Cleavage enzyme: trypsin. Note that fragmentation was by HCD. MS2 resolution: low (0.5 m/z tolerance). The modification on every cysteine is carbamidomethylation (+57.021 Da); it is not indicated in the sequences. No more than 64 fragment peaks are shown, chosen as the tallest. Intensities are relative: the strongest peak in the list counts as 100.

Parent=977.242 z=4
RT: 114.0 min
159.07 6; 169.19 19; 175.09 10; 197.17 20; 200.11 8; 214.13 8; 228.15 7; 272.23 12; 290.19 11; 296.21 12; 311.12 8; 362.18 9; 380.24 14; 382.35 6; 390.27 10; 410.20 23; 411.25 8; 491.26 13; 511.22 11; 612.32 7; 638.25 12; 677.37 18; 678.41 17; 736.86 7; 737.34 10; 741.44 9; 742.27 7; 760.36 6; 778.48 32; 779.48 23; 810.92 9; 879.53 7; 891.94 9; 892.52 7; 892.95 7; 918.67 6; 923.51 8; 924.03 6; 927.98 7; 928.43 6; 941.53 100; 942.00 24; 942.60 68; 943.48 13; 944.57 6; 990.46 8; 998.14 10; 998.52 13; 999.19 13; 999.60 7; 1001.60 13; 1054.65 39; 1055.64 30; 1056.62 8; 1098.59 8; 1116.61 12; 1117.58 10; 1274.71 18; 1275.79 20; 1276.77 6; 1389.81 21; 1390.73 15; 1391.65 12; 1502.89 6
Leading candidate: EIHMTEFLDKLDFYVLPVVNIDGYIYTWTTNR, 99%
PTMs: none
Chemical formula: C183H269N41O52S
Calculated mass: 3904.9386 Da
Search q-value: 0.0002
Stretches of unproven order: E1-H3, F7-L8, K10-D12, F13-Y14, V15-L16, P17-N20, G23-Y24, T30-N31
Fragment annotation: imm(W) (159.07), y1+ (175.09), y2-NH3+ (272.23), b3-H2O+ or b6-H2O++ (362.18), b3+ (380.24), y3+ (390.27), y4+ (491.26), b4+ (511.22), b5+ (612.32), y5+ (677.37), b12++ (736.86), b6+ (741.44), y6-H2O+ (760.36), y6+ (778.48), b14++ (891.94), y7-H2O+ (923.51), y7+ (941.53), b16++ (998.14), b8+ (1001.60), y8+ (1054.65), y8+ M+1 (1055.64), b9-H2O+ (1098.59), b9+ (1116.61), b9+ M+1 (1117.58), y10+ (1274.71), y11+ (1389.81), y11+ M+1 (1390.73), y12+ (1502.89)